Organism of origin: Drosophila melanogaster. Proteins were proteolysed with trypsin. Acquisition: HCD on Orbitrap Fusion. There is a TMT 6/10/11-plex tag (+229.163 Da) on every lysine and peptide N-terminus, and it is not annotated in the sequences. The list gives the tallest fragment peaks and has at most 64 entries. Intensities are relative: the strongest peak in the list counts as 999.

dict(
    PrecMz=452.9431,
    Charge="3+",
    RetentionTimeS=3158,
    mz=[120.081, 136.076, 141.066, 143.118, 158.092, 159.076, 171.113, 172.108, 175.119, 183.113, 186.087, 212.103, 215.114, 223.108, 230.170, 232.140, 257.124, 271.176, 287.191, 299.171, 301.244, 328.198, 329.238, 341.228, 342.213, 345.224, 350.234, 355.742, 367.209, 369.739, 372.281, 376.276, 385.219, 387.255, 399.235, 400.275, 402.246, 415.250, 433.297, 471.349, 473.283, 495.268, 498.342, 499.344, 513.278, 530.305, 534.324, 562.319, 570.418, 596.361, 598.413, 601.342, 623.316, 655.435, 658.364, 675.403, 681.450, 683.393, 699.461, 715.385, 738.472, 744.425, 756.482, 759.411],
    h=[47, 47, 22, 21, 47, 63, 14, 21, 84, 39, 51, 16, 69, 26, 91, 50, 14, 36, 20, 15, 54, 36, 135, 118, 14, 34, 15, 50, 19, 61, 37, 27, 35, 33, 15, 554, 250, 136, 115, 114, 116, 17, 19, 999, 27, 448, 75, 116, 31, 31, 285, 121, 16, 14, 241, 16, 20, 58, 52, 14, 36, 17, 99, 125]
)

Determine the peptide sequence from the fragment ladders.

The precursor ion at m/z 452.9431 carries charge 3+, so its neutral mass is 1355.807 Da.

y ladder from the C-terminus, baseline water + proton = 19.018:
y1 175.119: +156.101 = R
y2 232.140: +57.021 = G
y3 345.224: +113.084 = L/I
y4 402.246: +57.022 = G
y5 473.283: +71.037 = A
y6 530.305: +57.022 = G
y7 601.342: +71.037 = A
y8 658.364: +57.022 = G
y9 759.411: +101.047 = T
Whole peptide (MH+) minus the last y ion: 597.40 = a gap that this step does not resolve

b series, N-terminal residue first, counted from a proton (1.007):
b1 329.238: +328.231 = V with the terminal +229.16
b2 400.275: +71.037 = A
b3 499.344: +99.069 = V
b4 598.413: +99.069 = V
b5 699.461: +101.048 = T
b6 756.482: +57.021 = G

The spectrum matches VAVVTGAGAGLGR, whose calculated mass is 1355.809 Da. These steps cannot tell L from I.

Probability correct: 0.99
Fragment annotation:
175.119 → y1
232.140 → y2
345.224 → y3
402.246 → y4
473.283 → y5
530.305 → y6
601.342 → y7
658.364 → y8
759.411 → y9
329.238 → b1
400.275 → b2
499.344 → b3
598.413 → b4
699.461 → b5
756.482 → b6
158.092 → y1-NH3
215.114 → y2-NH3
328.198 → y3-NH3
385.219 → y4-NH3
513.278 → y6-NH3
681.450 → b5-H2O
738.472 → b6-H2O
301.244 → a1
372.281 → a2
471.349 → a3
570.418 → a4
141.066 → int TG-H2O
143.118 → int AV-CO
159.076 → int TG
171.113 → int AV
186.087 → int GAG
257.124 → int GAGA
299.171 → int GAGL
230.170 → whole tag